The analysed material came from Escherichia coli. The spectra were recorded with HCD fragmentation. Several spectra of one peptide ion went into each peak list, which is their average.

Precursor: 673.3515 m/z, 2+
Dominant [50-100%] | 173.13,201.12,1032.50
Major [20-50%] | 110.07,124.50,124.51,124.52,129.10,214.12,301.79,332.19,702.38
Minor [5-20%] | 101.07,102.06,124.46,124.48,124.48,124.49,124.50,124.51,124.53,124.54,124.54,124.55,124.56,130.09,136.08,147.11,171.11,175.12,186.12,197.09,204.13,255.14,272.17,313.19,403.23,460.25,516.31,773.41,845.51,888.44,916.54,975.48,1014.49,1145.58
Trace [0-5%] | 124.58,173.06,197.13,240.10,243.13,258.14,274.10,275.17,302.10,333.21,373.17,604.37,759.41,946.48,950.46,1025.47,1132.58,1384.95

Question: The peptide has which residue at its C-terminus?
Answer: Lysine, K.

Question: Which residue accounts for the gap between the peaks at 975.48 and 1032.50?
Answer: The gap equals 57.02 and corresponds to glycine (G), which has a residue mass of 57.02.

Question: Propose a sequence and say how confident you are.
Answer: SLLGSDAGELAGAGK, very high, 99%

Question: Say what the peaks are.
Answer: {"immonium E": 102.06, "y1-H2O": 129.10, "y1-NH3": 130.09, "y1": 147.11, "internal LG": 171.11, "a2": 173.13, "y2-H2O": 186.12, "b2": 201.12, "y2": 204.13, "internal EL": 243.13, "y3-NH3": 258.14, "internal SDA": 274.10, "y3": 275.17, "internal LAGA": 313.19, "y4": 332.19, "internal LGSD": 373.17, "y5": 403.23, "y6": 516.31, "y8": 702.38, "y9": 773.41, "y10": 888.44, "y11": 975.48, "y12": 1032.50, "y13": 1145.58}